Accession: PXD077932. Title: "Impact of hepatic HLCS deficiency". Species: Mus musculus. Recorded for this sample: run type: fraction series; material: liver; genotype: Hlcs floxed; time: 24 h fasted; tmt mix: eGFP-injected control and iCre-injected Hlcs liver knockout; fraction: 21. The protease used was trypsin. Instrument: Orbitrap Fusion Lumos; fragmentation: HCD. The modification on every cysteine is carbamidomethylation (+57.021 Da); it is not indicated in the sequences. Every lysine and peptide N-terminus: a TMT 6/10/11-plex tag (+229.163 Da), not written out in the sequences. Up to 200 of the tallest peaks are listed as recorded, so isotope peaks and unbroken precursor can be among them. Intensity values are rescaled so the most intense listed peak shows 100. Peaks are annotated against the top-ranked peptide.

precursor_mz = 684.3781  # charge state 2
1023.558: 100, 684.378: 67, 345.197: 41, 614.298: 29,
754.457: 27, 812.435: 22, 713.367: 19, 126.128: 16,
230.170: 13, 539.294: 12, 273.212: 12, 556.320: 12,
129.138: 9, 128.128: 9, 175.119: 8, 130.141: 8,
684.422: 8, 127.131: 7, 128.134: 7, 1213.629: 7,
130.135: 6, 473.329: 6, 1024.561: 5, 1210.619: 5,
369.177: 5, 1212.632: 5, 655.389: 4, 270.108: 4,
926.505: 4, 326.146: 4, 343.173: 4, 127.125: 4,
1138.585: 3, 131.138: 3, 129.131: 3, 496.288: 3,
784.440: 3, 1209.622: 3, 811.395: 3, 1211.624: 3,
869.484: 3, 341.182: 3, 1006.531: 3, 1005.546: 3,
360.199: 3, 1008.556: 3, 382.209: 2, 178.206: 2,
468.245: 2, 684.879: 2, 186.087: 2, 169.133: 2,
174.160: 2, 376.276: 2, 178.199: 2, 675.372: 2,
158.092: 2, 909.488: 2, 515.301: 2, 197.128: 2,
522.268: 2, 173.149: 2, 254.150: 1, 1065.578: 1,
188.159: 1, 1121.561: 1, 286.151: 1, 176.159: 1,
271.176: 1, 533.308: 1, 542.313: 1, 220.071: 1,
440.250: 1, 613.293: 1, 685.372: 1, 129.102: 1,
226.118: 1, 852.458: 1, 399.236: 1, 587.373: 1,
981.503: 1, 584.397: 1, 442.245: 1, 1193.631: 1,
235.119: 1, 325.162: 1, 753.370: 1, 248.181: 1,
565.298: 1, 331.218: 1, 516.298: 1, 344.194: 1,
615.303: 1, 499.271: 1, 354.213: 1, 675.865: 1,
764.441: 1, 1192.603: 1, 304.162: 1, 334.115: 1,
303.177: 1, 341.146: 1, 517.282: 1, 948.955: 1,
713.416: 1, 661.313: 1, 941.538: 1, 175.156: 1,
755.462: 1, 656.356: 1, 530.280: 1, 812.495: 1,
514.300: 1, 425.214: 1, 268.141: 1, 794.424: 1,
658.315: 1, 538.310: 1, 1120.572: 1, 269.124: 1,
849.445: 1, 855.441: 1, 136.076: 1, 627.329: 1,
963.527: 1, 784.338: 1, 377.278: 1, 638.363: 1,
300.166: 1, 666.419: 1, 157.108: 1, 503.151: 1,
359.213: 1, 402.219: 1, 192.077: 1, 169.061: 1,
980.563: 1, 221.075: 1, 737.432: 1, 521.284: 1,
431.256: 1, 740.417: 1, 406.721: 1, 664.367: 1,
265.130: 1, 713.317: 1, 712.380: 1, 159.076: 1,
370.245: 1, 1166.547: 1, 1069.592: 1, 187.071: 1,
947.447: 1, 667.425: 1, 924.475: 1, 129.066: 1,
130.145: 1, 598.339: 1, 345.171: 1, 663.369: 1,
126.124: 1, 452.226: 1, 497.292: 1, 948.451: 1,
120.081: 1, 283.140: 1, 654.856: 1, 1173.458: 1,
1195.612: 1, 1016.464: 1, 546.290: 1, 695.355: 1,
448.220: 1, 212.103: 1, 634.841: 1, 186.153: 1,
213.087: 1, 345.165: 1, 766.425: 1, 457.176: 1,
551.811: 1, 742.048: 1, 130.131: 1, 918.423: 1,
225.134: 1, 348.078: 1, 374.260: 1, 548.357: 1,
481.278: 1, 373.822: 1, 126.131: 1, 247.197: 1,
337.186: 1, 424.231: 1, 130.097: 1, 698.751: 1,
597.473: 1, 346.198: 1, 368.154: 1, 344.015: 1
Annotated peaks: y1 +R at 175.119, y2 +Q at 303.177, y3 +G at 360.199, y5 +PV at 556.320, y6 +V at 655.389, y7 +V at 754.457, y8 +D at 869.484, y9 +G at 926.505, y10 +P at 1023.558, b1 +D at 345.197, b2 +P at 442.245, b3 +G at 499.271, b4 +D at 614.298, b5 +V at 713.367, b6 +V at 812.435, b7 +P at 909.488, b8 +V at 1008.556, b9 +G at 1065.578, b10 +Q at 1193.631, y1-H2O at 157.108, y1-NH3 at 158.092, y2-NH3 at 286.151, y3-NH3 at 343.173, y5-NH3 at 539.294, y6-NH3 at 638.363, y7-NH3 at 737.432, y8-NH3 at 852.458, y10-H2O at 1005.546, y10-NH3 at 1006.531, b5-H2O at 695.355, b6-H2O at 794.424, a5 at 685.372, a6 at 784.440, a8 at 980.563, precursor-H2O^2+ at 675.372, precursor-NH3^2+ at 675.865, precursor^2+ at 684.378, int VP-CO at 169.133, int GQ at 186.087, int VP at 197.128, int PVG at 254.150, int PGD at 270.108, int PGDV at 369.177, int PVGQ at 382.209, int PGDVV at 468.245, int PGDVVP at 565.298, tag ion at 230.170, tag reporter at 126.124, tag reporter at 126.128, tag reporter at 126.131, tag reporter at 127.125, tag reporter at 127.131, tag reporter at 128.128, tag reporter at 128.134, tag reporter at 129.131, tag reporter at 129.138, tag reporter at 130.131, tag reporter at 130.135, tag reporter at 130.141, tag reporter at 130.145, tag reporter at 131.138, b1 isotope at 346.198, b4 isotope at 615.303, precursor^2+ isotope at 684.879, y7 isotope at 755.462, y10 isotope at 1024.561
Assignment: DPGDVVPVGQR [99%]
Elemental formula: C56[13C]4H99N16[15N]O19 | Calculated mass: 1366.7408 Da | Error: +0.6 ppm | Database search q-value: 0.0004 | Protein: Integral membrane protein 2B (Itm2b, O89051) | Protein positions: 40-50 | Species: Mus musculus | Measured neutral mass: 1366.742 Da | Residues whose order the peaks leave open: none